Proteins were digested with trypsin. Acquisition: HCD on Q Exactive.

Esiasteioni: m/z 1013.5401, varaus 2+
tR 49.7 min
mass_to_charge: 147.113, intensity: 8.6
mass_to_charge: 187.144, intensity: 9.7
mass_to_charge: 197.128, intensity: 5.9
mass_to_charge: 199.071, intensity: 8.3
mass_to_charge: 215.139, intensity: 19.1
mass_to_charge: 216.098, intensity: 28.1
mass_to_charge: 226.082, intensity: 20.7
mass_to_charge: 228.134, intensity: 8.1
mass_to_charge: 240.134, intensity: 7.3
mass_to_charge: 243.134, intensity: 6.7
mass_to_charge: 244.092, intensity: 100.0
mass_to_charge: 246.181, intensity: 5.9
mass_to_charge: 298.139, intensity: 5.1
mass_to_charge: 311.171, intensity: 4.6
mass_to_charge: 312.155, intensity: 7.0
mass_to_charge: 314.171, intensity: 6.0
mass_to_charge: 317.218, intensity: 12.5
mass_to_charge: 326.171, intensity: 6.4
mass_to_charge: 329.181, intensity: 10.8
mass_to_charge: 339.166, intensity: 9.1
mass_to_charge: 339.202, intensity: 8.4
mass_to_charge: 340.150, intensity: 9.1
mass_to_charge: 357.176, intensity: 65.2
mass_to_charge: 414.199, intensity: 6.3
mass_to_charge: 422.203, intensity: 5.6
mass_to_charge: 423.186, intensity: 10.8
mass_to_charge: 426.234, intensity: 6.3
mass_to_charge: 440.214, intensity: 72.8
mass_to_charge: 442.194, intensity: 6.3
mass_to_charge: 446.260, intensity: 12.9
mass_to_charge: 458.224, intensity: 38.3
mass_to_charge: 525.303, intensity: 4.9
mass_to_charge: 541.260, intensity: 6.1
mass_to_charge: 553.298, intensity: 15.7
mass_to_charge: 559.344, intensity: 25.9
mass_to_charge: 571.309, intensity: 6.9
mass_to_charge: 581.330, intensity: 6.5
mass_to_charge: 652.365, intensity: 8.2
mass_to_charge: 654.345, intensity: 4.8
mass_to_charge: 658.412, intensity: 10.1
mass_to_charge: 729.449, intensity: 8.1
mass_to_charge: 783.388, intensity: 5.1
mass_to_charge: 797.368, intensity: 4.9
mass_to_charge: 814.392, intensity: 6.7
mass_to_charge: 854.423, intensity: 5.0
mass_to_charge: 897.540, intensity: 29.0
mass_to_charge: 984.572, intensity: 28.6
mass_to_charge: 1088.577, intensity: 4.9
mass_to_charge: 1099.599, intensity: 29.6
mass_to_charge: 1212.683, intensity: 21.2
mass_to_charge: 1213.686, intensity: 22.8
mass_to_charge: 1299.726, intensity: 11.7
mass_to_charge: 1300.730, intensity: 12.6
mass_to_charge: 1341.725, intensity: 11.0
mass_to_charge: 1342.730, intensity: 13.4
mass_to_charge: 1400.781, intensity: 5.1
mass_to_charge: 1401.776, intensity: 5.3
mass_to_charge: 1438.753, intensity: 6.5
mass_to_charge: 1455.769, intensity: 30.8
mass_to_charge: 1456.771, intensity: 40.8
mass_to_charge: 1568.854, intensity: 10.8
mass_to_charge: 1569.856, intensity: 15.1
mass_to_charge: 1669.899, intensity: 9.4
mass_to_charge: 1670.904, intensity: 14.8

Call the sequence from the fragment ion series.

The uncharged mass of the precursor at m/z 1013.5401 (2+) is 2025.066 Da.

y ladder, starting at 19.018 for water plus a proton, read from the C-terminus:
y1 147.113: +128.095 = K
y2 246.181: +99.068 = V
y3 317.218: +71.037 = A
y4 446.260: +129.042 = E
y5 559.344: +113.084 = L/I
y6 658.412: +99.068 = V
y7 729.449: +71.037 = A
y9 897.540: +168.091 = a gap that fits A + P (order open)
y10 984.572: +87.032 = S
y11 1099.599: +115.027 = D
y12 1212.683: +113.084 = L/I
y13 1341.725: +129.042 = E
y14 1455.769: +114.044 = N
y15 1568.854: +113.085 = L/I
y16 1669.899: +101.045 = T
From the end of the y ladder to the whole peptide (MH+): 356.17 = a gap (residues unknown)

b ions in order from the N-terminus, measured from a proton (1.007):
b2 244.092: +243.085 = a gap that fits D + Q, or E + N, or G + W (order open)
b3 357.176: +113.084 = L/I
b4 458.224: +101.048 = T
b5 571.309: +113.085 = L/I
b7 814.392: +243.083 = a gap that fits D + Q, or E + N, or G + W (order open)

From these steps alone: [gap 243.085]LTLNELDS[gap 168.091]AVLEAVK. L stands for leucine or isoleucine, which have the same mass.

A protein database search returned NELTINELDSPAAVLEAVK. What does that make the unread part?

NE accounts for the 243.085 gap (calc. 243.086).
PA accounts for the 168.091 gap (calc. 168.090).
Whole peptide: calculated 2025.063 Da, measured 2025.066.

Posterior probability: 99%
Fragment annotation: 147.113 -> y1; 187.144 -> internal LT-CO; 197.128 -> internal LT-H2O; 215.139 -> internal LT; 216.098 -> a2; 226.082 -> b2-H2O; 228.134 -> internal IN; 240.134 -> internal PAA; 243.134 -> internal EL; 244.092 -> b2; 246.181 -> y2; 314.171 -> internal LEA; 317.218 -> y3; 329.181 -> a3; 339.166 -> b3-H2O; 339.202 -> internal PAAV; 340.150 -> b3-NH3; 357.176 -> b3; 440.214 -> b4-H2O; 446.260 -> y4; 458.224 -> b4; 553.298 -> b5-H2O; 559.344 -> y5; 571.309 -> b5; 581.330 -> internal PAAVLE; 658.412 -> y6; 729.449 -> y7; 797.368 -> b7-NH3; 814.392 -> b7; 897.540 -> y9; 984.572 -> y10; 1099.599 -> y11; 1212.683 -> y12; 1213.686 -> y12+i; 1341.725 -> y13; 1342.730 -> y13+i; 1438.753 -> y14-NH3; 1455.769 -> y14; 1456.771 -> y14+i; 1568.854 -> y15; 1569.856 -> y15+i; 1669.899 -> y16; 1670.904 -> y16+i